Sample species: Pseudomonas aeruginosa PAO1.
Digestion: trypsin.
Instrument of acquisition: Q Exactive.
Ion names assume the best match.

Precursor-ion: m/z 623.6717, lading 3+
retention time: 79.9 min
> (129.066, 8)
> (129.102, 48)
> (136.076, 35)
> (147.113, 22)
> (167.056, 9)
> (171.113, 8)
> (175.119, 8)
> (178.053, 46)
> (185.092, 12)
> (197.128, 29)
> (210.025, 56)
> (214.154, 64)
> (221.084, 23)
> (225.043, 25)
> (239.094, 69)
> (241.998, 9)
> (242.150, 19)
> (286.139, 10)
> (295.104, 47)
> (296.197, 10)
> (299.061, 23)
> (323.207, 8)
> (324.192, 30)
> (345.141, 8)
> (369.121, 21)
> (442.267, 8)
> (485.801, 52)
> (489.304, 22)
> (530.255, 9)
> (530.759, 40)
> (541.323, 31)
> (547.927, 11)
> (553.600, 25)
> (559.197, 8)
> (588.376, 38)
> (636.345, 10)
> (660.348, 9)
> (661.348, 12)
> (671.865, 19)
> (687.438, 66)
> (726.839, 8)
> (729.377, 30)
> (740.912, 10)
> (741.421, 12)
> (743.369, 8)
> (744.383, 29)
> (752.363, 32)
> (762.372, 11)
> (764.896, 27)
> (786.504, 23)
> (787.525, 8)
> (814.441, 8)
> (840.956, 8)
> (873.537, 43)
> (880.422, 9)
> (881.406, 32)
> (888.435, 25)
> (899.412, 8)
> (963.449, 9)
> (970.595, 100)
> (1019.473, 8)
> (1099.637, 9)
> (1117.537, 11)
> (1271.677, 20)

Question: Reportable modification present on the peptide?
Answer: Yes, the following: deamidation on N5.

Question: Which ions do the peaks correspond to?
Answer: 970.60 = y9, 687.44 = y6, 214.15 = a2, 485.80 = y9^2, 129.10 = y1-H2O, 873.54 = y8, 588.38 = y5, 881.41 = b9-H2O, 752.36 = b8-H2O, 541.32 = y10-H2O^2, 729.38 = y14^2, 324.19 = b3-NH3, 764.90 = y15^2, 786.50 = y7, 147.11 = y1, 489.30 = y4, 1271.68 = y12, 671.87 = y13^2, 242.15 = b2, 185.09 = PS internal, 636.35 = y12^2, 286.14 = VAN[Deamidated] internal, 1099.64 = y10, 129.07 = AG internal, 442.27 = VVDK internal, 899.41 = b9, 171.11 = VA internal, 323.21 = b3-H2O

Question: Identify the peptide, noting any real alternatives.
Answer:
#1 QIVAN[Deamidated]AGDEPSVVVDKVK: near certain

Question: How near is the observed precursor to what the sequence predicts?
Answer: Against the calculated m/z of 623.6703, the error is +2.2 ppm.

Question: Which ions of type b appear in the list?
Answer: b2 and b9.

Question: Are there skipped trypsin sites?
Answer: 1, on the C-terminal side of K16.

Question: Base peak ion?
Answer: m/z 970.595 is labelled y9, which refers to the last 9 residues (PSVVVDKVK), charge 1+.